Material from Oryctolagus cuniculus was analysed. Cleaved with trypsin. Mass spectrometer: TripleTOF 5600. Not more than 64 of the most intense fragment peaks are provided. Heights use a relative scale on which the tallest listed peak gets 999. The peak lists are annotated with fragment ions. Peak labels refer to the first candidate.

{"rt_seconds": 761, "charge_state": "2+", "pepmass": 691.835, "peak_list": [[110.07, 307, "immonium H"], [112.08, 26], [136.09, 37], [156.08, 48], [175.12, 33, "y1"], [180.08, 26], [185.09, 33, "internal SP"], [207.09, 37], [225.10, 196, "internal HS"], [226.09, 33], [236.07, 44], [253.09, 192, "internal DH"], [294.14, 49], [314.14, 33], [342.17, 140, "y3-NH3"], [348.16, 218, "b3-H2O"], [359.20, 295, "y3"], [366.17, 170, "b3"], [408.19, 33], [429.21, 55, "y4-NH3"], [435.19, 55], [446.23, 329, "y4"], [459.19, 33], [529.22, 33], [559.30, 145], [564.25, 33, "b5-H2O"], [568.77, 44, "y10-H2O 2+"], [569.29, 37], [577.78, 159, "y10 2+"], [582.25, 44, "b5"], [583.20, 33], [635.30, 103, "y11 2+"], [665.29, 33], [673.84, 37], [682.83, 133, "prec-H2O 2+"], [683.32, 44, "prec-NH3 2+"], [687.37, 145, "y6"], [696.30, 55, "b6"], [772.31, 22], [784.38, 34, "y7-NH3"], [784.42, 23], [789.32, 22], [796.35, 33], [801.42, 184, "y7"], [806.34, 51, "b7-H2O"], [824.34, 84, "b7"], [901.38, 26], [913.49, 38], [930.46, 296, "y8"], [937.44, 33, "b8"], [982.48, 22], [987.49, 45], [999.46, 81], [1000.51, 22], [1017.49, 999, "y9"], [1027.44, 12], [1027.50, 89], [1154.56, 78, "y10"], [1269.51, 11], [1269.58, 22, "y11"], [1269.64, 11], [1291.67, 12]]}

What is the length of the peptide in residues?
Residues: 12.

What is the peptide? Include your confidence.
LDHSENQISPSR
ID confidence: firm, 99%
Other candidates: -

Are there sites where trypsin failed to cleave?
There are none.

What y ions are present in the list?
y1, y3, y4, y6, y7, y8, y9, y10 and y11.